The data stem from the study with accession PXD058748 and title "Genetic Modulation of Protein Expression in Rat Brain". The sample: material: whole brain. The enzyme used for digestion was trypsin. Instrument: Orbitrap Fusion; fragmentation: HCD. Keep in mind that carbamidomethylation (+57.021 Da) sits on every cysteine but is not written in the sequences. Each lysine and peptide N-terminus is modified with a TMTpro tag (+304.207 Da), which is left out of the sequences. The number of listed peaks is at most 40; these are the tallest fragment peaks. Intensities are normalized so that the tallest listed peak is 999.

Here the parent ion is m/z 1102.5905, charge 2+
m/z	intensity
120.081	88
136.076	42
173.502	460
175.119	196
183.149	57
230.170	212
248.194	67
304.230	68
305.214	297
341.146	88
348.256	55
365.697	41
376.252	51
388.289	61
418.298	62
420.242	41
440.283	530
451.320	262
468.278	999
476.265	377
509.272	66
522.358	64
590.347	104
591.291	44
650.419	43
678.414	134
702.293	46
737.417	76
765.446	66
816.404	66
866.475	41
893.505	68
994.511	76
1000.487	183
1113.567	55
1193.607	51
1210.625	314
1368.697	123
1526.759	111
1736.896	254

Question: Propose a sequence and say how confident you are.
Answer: YPLSAGTPLPSPQDLMGR (99%)

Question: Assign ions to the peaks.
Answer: 136.076 is immonium Y; 175.119 is y1+; 305.214 is intact tag; 341.146 is internal PQD; 440.283 is a1+; 468.278 is b1+; 476.265 is y4+; 591.291 is y5+; 650.419 is a3+; 678.414 is b3+; 765.446 is b4+; 816.404 is y7+; 893.505 is b6+; 1000.487 is y9+; 1113.567 is y10+; 1193.607 is y11-NH3+; 1210.625 is y11+; 1368.697 is y13+; 1526.759 is y15+; 1736.896 is y17+

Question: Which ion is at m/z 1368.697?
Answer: m/z 1368.697 is due to y13+, that is, the last 13 residues (GTPLPSPQDLMGR), charge 1+.